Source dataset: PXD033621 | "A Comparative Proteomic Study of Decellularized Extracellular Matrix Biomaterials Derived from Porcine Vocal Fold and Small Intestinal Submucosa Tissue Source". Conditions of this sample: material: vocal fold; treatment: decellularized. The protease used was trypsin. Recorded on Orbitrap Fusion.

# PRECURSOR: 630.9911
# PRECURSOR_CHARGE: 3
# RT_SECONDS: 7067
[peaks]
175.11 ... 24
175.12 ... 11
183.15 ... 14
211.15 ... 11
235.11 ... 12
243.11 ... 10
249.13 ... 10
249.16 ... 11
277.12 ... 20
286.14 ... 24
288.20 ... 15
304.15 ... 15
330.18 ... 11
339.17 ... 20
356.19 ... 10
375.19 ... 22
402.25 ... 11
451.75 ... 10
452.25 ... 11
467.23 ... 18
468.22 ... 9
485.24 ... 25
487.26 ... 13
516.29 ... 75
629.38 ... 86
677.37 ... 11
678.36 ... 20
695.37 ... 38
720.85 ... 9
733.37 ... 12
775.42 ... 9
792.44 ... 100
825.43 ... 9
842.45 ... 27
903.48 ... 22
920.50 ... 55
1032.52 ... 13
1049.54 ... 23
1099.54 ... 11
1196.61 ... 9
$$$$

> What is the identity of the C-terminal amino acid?
That is arginine (R).

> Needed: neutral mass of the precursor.
1889.951 Da = 3 × (m/z − 1.00728).

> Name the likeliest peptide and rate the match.
QNLEPLFEQYINNLR
Chance of being right: 90%

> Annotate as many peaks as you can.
{"y1 +R": 175.12, "y2 +L": 288.20, "y3 +N": 402.25, "y4 +N": 516.29, "y5 +I": 629.38, "y6 +Y": 792.44, "y7 +Q": 920.50, "y8 +E": 1049.54, "y9 +F": 1196.61, "b2 +QN": 243.11, "b3 +L": 356.19, "b4 +E": 485.24, "b6 +PL": 695.37, "b7 +F": 842.45, "b9 +EQ": 1099.54, "y6-NH3": 775.42, "y7-NH3": 903.48, "y8-NH3": 1032.52, "b3-NH3": 339.17, "b4-H2O": 467.23, "b6-H2O": 677.37, "b7-NH3": 825.43, "internal-PL-CO": 183.15, "internal-PL": 211.15, "internal-FE-CO": 249.13, "internal-FE": 277.12, "internal-EPLF": 487.26}

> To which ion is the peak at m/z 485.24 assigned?
At m/z 485.24: b4, corresponding to the first 4 residues (QNLE), charge 1+.